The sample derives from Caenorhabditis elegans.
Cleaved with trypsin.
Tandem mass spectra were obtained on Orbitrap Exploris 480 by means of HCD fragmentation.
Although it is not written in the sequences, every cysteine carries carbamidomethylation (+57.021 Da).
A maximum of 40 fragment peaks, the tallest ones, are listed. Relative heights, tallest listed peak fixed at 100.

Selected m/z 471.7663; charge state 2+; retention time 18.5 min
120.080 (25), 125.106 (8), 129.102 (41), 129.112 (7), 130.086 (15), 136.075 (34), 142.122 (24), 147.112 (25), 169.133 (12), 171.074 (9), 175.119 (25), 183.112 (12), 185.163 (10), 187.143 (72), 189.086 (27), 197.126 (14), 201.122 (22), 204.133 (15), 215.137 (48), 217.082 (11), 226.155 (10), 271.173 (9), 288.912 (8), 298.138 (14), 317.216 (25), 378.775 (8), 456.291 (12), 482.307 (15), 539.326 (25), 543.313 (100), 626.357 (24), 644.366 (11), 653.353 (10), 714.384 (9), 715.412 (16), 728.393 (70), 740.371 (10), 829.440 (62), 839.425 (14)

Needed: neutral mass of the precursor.
First m/z − 1.00728, then × 2: 941.518 Da.

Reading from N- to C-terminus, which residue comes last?
K, that is, lysine.

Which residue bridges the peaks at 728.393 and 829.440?
Between the peaks lies a gap of 101.047, matching threonine (T), for which the residue mass is 101.048.

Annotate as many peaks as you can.
147.112 [y1+ +K], 204.133 [y2+ +G], 317.216 [y3+ +L], 543.313 [y5+ +PE], 728.393 [y7+ +GQ], 829.440 [y8+ +T], 215.137 [b2+ +LT], 129.102 [y1-H2O+], 130.086 [y1-NH3+], 653.353 [y6-H2O+], 197.126 [b2-H2O+], 187.143 [a2+]

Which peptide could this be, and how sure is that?
- LTGQPELGK	firm

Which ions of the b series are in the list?
b2.

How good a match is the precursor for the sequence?
Error -0.2 ppm vs. calculated m/z 471.7664.

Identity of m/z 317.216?
For m/z 317.216, the assignment is y3+: the last 3 residues (LGK), charge 1+.

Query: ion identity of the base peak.
The signal at m/z 543.313 is annotated y5+: the last 5 residues (PELGK), charge 1+.